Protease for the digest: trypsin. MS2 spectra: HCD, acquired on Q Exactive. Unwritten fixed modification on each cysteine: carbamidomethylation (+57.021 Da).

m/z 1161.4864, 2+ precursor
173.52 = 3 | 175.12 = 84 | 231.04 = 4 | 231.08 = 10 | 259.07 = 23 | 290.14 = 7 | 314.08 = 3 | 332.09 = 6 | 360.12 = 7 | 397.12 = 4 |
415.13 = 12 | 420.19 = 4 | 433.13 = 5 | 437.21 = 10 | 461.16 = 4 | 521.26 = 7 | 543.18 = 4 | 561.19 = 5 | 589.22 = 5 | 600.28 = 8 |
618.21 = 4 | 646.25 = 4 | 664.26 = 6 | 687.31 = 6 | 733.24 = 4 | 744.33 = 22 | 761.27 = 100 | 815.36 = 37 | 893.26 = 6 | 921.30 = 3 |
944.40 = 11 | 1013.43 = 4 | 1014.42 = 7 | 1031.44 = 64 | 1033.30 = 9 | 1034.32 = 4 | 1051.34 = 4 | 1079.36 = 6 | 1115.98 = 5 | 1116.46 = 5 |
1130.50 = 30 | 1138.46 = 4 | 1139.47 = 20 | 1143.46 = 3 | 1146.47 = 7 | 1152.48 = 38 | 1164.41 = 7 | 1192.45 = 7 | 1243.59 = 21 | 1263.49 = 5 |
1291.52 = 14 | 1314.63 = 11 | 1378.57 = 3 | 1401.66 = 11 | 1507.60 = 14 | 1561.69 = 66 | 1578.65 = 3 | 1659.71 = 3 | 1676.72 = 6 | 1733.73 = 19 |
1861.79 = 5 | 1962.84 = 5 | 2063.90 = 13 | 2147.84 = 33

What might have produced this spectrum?
M[Oxidation]E[Dehydrated]TTQGDCSALVSEAGSYFDR, high, 90%

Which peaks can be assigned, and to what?
y1 at 175.12, a2 at 231.08, b2 at 259.07, y2 at 290.14, b3 at 360.12, y3-17 at 420.19, y3 at 437.21, b4 at 461.16, b5 at 589.22, y4 at 600.28, b6 at 646.25, y5 at 687.31, y6 at 744.33, b7 at 761.27, y7 at 815.36, b8 at 921.30, y8 at 944.40, y9-18 at 1013.43, y9-17 at 1014.42, y9 at 1031.44, b10 at 1079.36, y10 at 1130.50, precursor-18^2 at 1152.48, b11 at 1192.45, y11 at 1243.59, b12 at 1291.52, y12 at 1314.63, y13 at 1401.66, b14 at 1507.60, y14 at 1561.69, y15 at 1676.72, y16 at 1733.73, y17 at 1861.79, y18 at 1962.84, y19 at 2063.90, b20 at 2147.84